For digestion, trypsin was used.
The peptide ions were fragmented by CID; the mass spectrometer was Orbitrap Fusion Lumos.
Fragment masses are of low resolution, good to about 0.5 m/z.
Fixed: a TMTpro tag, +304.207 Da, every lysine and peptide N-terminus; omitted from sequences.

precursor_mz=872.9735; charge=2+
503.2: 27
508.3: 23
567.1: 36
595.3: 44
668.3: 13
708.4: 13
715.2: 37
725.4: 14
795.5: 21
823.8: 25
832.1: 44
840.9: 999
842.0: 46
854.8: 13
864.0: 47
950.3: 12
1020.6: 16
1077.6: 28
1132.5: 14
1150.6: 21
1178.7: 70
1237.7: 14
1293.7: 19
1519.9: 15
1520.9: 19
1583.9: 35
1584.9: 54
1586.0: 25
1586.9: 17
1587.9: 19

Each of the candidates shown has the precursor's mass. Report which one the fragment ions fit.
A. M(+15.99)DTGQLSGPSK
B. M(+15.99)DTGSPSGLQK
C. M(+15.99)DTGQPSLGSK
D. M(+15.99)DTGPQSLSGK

D, which is M(+15.99)DTGPQSLSGK. b and y ions with a match: 7 for A, 7 for B, 12 for C and 14 for D.

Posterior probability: 99%
Identified fragments: 508.3 = y2 +GK; 595.3 = y3 +S; 795.5 = y5 +SL; 1077.6 = y8 +GPQ; 1178.7 = y9 +T; 567.1 = b2 +M(+15.99)D; 1150.6 = b8; 1237.7 = b9 +S; 864.0 = prec-H2O^2